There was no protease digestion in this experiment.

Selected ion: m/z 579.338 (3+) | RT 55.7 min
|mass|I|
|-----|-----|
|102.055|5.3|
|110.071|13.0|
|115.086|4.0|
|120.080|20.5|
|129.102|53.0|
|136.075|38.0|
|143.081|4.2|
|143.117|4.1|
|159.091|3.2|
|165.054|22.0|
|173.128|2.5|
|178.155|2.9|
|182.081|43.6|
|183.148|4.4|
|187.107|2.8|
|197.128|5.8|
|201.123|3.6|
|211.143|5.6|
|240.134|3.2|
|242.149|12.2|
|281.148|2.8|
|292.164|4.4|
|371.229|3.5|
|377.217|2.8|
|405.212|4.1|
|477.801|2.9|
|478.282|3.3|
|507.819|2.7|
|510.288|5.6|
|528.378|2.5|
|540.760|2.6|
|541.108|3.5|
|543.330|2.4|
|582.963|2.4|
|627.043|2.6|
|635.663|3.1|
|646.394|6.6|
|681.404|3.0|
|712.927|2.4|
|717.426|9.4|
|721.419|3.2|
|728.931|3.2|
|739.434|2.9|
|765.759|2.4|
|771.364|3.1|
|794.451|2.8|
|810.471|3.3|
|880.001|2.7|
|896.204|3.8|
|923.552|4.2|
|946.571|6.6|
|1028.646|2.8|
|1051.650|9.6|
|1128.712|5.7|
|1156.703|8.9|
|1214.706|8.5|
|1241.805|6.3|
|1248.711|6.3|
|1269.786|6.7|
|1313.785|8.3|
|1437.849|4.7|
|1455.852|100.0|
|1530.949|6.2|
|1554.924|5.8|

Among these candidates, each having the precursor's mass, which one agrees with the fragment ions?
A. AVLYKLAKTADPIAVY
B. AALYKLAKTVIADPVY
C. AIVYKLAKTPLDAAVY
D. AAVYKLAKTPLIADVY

D

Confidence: 0.99
Matched peaks:
- 115.086: a2
- 136.075: imm Y
- 143.081: b2
- 182.081: y1
- 183.148: PL-CO internal
- 211.143: PL internal
- 242.149: b3
- 281.148: y2
- 292.164: YK internal
- 377.217: a4
- 405.212: b4
- 510.288: y9(2+)
- 646.394: b6
- 717.426: b7
- 946.571: b9
- 1128.712: a11
- 1156.703: b11
- 1269.786: b12
- 1313.785: y12-H2O
- 1437.849: b14-H2O
- 1455.852: b14
- 1554.924: b15